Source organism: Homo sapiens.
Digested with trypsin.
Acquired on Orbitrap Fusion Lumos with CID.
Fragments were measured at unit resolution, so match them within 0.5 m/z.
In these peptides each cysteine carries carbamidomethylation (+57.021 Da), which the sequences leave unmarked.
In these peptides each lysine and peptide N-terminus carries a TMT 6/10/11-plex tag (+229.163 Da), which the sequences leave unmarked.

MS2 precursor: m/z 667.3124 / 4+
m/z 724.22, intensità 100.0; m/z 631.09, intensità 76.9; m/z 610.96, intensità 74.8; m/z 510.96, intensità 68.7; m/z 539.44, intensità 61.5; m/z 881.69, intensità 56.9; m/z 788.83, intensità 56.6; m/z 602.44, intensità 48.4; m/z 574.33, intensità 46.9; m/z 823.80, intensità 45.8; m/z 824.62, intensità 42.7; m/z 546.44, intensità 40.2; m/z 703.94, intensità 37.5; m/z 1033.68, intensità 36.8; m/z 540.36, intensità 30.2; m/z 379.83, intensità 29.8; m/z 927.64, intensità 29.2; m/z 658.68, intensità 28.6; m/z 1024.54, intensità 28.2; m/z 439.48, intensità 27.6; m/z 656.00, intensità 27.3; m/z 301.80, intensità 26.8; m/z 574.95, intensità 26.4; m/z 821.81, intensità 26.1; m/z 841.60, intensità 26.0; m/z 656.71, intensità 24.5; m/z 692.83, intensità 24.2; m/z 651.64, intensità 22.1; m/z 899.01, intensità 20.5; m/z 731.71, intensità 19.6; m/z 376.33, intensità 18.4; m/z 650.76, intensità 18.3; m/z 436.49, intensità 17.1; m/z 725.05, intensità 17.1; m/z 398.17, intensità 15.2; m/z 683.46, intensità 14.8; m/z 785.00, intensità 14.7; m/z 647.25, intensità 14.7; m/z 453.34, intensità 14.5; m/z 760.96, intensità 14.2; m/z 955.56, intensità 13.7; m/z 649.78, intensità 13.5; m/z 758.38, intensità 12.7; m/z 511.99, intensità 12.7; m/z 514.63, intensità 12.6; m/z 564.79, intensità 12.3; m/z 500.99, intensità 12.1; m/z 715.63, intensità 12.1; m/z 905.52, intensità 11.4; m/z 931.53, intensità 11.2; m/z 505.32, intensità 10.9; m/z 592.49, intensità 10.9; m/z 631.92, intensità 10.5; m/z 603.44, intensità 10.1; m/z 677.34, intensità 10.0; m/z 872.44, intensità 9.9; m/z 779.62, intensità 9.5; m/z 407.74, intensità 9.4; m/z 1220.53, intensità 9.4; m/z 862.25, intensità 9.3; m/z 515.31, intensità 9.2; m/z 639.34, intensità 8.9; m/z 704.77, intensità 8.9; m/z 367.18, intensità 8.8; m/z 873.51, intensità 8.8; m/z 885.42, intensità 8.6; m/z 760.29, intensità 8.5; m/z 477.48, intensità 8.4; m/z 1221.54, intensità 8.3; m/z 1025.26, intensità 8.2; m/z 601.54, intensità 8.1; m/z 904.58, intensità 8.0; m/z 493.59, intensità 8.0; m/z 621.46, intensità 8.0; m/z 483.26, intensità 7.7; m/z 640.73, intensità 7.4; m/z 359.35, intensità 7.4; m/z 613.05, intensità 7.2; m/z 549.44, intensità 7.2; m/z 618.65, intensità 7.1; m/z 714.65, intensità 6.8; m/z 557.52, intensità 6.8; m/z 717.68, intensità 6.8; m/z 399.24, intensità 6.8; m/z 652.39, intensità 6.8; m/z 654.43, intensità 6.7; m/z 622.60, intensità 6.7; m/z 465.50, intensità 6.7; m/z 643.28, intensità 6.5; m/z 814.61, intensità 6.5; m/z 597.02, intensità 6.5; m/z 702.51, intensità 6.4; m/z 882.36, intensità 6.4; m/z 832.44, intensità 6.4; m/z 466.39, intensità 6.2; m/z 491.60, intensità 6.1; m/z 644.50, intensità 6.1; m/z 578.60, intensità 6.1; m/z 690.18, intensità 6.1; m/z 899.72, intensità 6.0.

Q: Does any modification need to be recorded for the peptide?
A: Yes. To be listed: oxidation on M3.

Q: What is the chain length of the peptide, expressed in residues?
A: Its length is 17 residues.

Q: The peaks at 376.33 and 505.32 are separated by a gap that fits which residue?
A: The spacing of 128.99 matches glutamate (E), whose residue mass is 129.04.

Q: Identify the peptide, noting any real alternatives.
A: HEM(+15.99)DFDAEWLFENHDEK (prob. 99%)

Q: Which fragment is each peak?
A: y9 2+ at 724.22; y8 2+ at 631.09; b8 2+ at 610.96; b6 2+ at 510.96; y12 2+ at 881.69; y10 2+ at 788.83; y7 2+ at 574.33; y11 2+ at 823.80; b7 2+ at 546.44; b9 2+ at 703.94; y1 at 376.33; b5 2+ at 453.34; b4 at 758.38; y6 2+ at 500.99; b5 at 905.52; y2 at 505.32; b8 at 1220.53; b1 at 367.18; b10 2+ at 760.29; b8 isotope at 1221.54; y1-NH3 at 359.35; b3 at 643.28

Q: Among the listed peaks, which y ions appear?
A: y1, y2, y6, y7, y8, y9, y10, y11 and y12.

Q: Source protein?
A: Activity-dependent neuroprotector homeobox protein (ADNP, Q9H2P0), residues 836 to 852.

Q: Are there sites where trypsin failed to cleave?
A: None were missed.

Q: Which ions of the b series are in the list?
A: b1, b3, b4, b5, b6, b7, b8, b9 and b10.